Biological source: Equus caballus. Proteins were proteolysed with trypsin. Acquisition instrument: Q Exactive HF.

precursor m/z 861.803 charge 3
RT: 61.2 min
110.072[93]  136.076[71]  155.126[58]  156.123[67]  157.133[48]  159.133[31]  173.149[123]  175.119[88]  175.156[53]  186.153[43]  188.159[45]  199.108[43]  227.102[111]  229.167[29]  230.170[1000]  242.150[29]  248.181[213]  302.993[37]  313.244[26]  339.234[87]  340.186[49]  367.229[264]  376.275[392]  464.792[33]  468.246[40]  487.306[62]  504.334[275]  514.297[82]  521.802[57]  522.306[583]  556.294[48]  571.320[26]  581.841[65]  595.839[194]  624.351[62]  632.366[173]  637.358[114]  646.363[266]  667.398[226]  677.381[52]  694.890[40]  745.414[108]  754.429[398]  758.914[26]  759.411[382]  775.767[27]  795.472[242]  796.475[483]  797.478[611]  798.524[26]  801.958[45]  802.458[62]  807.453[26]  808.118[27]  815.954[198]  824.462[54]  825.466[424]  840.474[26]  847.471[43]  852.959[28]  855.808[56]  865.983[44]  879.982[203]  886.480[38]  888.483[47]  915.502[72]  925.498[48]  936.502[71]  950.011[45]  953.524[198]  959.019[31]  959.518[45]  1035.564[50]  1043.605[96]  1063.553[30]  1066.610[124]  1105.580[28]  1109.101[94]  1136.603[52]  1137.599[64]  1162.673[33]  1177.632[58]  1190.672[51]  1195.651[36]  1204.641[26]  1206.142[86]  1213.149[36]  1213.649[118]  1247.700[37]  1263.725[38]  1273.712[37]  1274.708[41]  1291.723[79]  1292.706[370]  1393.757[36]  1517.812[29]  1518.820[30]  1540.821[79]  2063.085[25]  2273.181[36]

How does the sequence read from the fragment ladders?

The precursor at m/z 861.803 with charge 3+ has a neutral mass of 2582.387 Da.

y-ion series, C-terminus onward, starting at 19.018 (water plus a proton):
y1 376.275: +357.257 = K(+229.16)
y2 504.334: +128.059 = Q
y3 667.398: +163.064 = Y
y4 754.429: +87.031 = S
y5 825.466: +71.037 = A
y6 953.524: +128.058 = Q
y7 1066.610: +113.086 = L/I
y8 1195.651: +129.041 = E
y9 1292.706: +97.055 = P
y10 1393.757: +101.051 = T
y11 1540.821: +147.064 = F
Between the last y ion and the whole peptide (MH+): 1042.57 = an open gap

b series from the N-terminal end, starting value H+ (1.007):
b1 367.229: +366.222 = H with the terminal +229.16
b2 514.297: +147.068 = F
b3 571.320: +57.023 = G
b5 1043.605: +472.285 = maybe D + K(+229.16); order not shown
b6 1190.672: +147.067 = F
b7 1291.723: +101.051 = T
b9 1517.812: +226.089 = maybe E + P; order not shown

What the steps support is (+229.16)-HFG[472.285 Da]FTPELQASYQK(+229.16); they leave the rest open. I and L are not distinguished.

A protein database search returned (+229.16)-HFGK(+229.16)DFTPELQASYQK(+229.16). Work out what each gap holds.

472.285 = K(+229.16)D (calculated 472.285)
Total: 2582.410 Da calculated, 2582.387 Da from the precursor.

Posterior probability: 99%
Annotation: 110.072 immonium H, 136.076 immonium Y, 199.108 internal-TP, 227.102 internal-PE, 230.170 intact tag, 242.150 internal-LQ, 339.234 a1, 340.186 internal-PEL, 367.229 b1, 376.275 y1, 464.792 b4++, 468.246 internal-PELQ, 487.306 y2-NH3, 504.334 y2, 514.297 b2, 522.306 b5++, 571.320 b3, 595.839 b6++, 637.358 b7-H2O++, 646.363 b7++, 667.398 y3, 677.381 internal-FGK(+229.16)D, 694.890 b8++, 754.429 y4, 759.411 b9++, 807.453 y5-H2O, 815.954 b10++, 825.466 y5, 855.808 p-H2O+++, 879.982 b11++, 915.502 b12++, 936.502 y6-NH3, 950.011 b13-H2O++, 953.524 y6, 959.019 b13++, 959.518 b13++ iso1, 1035.564 y14++, 1043.605 b5, 1066.610 y7, 1109.101 y15++, 1162.673 a6, 1177.632 y8-H2O, 1190.672 b6, 1195.651 y8, 1263.725 a7, 1273.712 b7-H2O, 1274.708 b7-H2O iso1, 1291.723 b7, 1292.706 y9, 1393.757 y10, 1517.812 b9, 1518.820 b9 iso1, 1540.821 y11